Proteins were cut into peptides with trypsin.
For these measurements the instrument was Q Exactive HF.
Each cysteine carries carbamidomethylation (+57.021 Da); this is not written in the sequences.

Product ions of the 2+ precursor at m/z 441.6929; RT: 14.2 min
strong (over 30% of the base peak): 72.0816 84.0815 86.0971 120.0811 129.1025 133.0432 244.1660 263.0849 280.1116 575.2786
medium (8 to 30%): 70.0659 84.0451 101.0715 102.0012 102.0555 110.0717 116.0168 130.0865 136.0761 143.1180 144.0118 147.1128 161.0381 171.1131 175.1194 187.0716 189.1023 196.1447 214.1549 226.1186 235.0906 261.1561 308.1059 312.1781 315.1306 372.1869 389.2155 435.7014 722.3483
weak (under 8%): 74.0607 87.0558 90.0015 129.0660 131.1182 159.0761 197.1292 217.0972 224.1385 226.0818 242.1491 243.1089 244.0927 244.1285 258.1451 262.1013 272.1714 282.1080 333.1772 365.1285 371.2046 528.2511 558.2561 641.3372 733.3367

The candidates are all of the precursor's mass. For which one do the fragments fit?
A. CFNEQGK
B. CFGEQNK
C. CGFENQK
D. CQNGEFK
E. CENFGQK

Candidate B: CFGEQNK. Series b and y, matched ions: 4 for A, 7 for B, 4 for C, 2 for D and 2 for E.

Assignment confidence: firm, 99%
Fragment assignments: 147.11 [y(1)], 261.16 [y(2)], 389.22 [y(3)], 575.28 [y(5)], 722.35 [y(6)], 308.11 [b(2)], 365.13 [b(3)], 129.10 [y(1)-H2O], 130.09 [y(1)-NH3], 244.13 [y(2)-NH3], 371.20 [y(3)-H2O], 372.19 [y(3)-NH3], 558.26 [y(5)-NH3], 133.04 [a(1)], 280.11 [a(2)], 315.13 [internal GEQ], 84.05 [imm. E-H2O], 84.08 [imm. K-NH3], 87.06 [imm. N], 101.07 [imm. Q], 102.06 [imm. E], 120.08 [imm. F]